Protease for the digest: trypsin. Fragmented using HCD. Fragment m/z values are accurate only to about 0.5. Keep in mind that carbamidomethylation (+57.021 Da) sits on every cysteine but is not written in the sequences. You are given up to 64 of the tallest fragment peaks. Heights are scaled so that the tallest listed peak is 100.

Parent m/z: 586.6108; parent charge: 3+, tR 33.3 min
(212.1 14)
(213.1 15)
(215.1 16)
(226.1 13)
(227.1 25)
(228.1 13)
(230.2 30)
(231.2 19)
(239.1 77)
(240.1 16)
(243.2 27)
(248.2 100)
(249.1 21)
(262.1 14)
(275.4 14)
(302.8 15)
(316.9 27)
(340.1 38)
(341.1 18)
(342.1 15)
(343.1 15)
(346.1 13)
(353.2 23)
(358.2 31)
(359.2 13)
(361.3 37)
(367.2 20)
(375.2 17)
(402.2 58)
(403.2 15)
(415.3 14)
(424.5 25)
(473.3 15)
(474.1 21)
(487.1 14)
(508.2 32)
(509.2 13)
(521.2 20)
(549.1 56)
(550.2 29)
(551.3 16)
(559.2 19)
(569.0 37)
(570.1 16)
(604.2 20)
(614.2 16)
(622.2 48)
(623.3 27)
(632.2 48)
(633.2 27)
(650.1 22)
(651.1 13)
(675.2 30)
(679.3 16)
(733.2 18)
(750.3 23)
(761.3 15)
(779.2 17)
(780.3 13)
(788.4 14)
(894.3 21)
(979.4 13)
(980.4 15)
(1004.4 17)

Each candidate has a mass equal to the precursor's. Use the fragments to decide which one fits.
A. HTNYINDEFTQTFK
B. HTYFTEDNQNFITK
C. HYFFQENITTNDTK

It is B, HTYFTEDNQNFITK. Matches (b and y ions) = 6 for A, 15 for B and 4 for C.

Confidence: almost certain
Assignments:
| m/z | ion |
|---|---|
| 239.1 | b2 |
| 248.2 | y2 |
| 361.3 | y3 |
| 402.2 | b3 |
| 403.2 | b3 isotope |
| 508.2 | y4 |
| 509.2 | y4 isotope |
| 549.1 | b4 |
| 569.0 | b9²⁺ |
| 604.2 | y5-H2O |
| 622.2 | y5 |
| 632.2 | b5-H2O |
| 650.1 | b5 |
| 750.3 | y6 |
| 761.3 | b6-H2O |
| 779.2 | b6 |
| 894.3 | b7 |
| 979.4 | y8 |